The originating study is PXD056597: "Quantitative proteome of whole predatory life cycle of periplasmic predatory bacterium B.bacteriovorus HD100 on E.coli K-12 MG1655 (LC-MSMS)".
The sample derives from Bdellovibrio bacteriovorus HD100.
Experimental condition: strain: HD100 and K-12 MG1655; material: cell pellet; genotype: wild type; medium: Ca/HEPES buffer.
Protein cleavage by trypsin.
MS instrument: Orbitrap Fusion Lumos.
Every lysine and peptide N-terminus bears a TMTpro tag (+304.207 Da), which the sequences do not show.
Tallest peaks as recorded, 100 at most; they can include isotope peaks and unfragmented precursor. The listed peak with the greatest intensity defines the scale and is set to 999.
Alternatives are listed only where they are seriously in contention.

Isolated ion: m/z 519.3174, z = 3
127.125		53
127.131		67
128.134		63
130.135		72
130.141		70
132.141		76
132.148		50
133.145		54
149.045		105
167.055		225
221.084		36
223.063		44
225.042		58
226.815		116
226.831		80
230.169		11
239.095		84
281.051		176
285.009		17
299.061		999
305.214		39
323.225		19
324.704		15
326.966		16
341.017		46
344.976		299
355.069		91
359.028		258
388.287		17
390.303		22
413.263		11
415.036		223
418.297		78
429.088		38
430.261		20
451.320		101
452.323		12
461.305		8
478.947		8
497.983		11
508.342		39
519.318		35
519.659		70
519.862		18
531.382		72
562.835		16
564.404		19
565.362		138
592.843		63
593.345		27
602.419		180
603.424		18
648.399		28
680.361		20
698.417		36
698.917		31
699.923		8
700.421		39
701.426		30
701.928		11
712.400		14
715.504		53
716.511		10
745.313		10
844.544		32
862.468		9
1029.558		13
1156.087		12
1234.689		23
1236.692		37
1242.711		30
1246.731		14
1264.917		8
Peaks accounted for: 127.125 tag reporter, 127.131 tag reporter, 128.134 tag reporter, 130.135 tag reporter, 130.141 tag reporter, 132.141 tag reporter, 132.148 tag reporter, 133.145 tag reporter, 305.214 tag ion, 390.303 a(1), 418.297 b(1), 451.320 y(1), 452.323 y(1) iso1, 497.983 parent-CH4SO(3+), 508.342 y(2), 519.318 parent(3+), 531.382 b(2), 565.362 y(3), 602.419 b(3), 603.424 b(3) iso1, 648.399 y(4)-CH4SO, 712.400 y(4), 715.504 b(4), 716.511 b(4) iso1, 844.544 b(5)
Putative peptide: ILALEM(ox)GGK 99%
Theoretical neutral mass: 1554.9300 Da
Mass error: +0.2 ppm
Backbone bonds with an ion: 8 of 8
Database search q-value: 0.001